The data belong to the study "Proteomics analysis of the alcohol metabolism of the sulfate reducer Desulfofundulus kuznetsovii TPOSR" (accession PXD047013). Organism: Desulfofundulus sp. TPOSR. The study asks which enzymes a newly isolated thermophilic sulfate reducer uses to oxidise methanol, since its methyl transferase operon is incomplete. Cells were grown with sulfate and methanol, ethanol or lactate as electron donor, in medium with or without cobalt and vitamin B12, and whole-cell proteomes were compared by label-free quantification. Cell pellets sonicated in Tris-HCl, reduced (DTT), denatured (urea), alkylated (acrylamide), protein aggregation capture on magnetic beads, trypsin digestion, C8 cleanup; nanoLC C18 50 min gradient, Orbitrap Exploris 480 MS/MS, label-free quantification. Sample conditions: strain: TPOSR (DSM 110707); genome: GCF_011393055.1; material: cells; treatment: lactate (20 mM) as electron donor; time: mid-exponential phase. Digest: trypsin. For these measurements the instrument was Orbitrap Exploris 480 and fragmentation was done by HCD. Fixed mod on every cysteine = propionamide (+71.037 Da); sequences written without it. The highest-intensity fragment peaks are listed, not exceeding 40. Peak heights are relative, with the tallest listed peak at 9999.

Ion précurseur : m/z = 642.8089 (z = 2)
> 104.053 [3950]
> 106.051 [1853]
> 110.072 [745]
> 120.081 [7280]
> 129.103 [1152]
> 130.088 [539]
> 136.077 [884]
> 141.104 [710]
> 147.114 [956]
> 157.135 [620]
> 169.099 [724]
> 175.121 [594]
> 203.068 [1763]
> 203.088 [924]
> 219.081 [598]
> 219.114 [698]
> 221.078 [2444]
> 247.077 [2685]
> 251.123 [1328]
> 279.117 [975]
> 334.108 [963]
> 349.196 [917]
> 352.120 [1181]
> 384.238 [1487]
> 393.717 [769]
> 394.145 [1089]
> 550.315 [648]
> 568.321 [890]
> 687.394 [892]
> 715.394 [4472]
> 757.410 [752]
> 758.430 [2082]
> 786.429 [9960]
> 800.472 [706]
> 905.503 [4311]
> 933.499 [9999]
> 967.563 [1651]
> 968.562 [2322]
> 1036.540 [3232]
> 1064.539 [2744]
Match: RLNPSFAFMDS (confidence 99%)
Modified residues: none
Molecular formula: C57H85N15O17S
Calculated monoisotopic mass: 1283.5969 Da
Bonds covered: 7 of 10
Observed mass: 1283.603 Da
Order not shown by the fragments: R1-N3, P4-S5
Fragment annotation: 106.051 -> y1 | 221.078 -> y2 | 352.120 -> y3 | 384.238 -> b3 | 568.321 -> b5 | 715.394 -> b6 | 786.429 -> b7 | 393.717 -> b7^2+ | 933.499 -> b8 | 1064.539 -> b9 | 203.068 -> y2-18 | 334.108 -> y3-18 | 550.315 -> b5-18 | 349.196 -> b6-18^2+ | 687.394 -> a6 | 758.430 -> a7 | 905.503 -> a8 | 1036.540 -> a9 | 219.081 -> internal MD-28 | 219.114 -> internal FA | 247.077 -> internal MD | 251.123 -> internal FM-28 | 279.117 -> internal FM | 394.145 -> internal FMD | 104.053 -> immonium M | 120.081 -> immonium F